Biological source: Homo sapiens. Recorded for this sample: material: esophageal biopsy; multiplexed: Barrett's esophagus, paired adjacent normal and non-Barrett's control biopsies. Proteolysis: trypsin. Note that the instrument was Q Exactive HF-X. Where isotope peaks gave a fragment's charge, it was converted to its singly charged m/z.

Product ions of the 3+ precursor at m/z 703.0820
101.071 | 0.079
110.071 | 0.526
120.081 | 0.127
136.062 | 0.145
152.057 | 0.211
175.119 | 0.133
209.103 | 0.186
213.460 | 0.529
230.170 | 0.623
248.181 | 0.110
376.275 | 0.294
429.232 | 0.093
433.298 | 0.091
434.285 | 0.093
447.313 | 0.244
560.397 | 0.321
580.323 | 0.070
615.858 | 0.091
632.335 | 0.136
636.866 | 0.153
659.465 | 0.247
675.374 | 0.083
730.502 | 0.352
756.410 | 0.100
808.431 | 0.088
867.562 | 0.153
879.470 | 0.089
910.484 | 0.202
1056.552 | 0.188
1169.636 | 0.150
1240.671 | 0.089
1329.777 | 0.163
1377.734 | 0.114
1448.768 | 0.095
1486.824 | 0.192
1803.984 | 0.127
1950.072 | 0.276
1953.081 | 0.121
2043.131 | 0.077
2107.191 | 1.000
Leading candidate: K(+229.16)GPEDTAQLAHAVLAK(+229.16) (prob. 70%); or (+229.16)-KGPEDTAQLAHAVLAK(+229.16) (prob. 25%)
The doubt is over which residue is modified.
Source protein: Syntaxin-binding protein 2 (STXBP2, Q15833)
Protein positions: 193-208
What each peak is (best match): 376.28: y1; 447.31: y2; 560.40: y3; 659.47: y4; 730.50: y5; 867.56: y6; 434.29: y6^2+; 756.41: b5; 429.23: b6^2+; 1056.55: b8; 1169.64: b9; 1240.67: b10; 1377.73: b11; 1448.77: b12; 910.48: b7-18; 101.07: immonium Q; 110.07: immonium H; 230.17: cleaved tag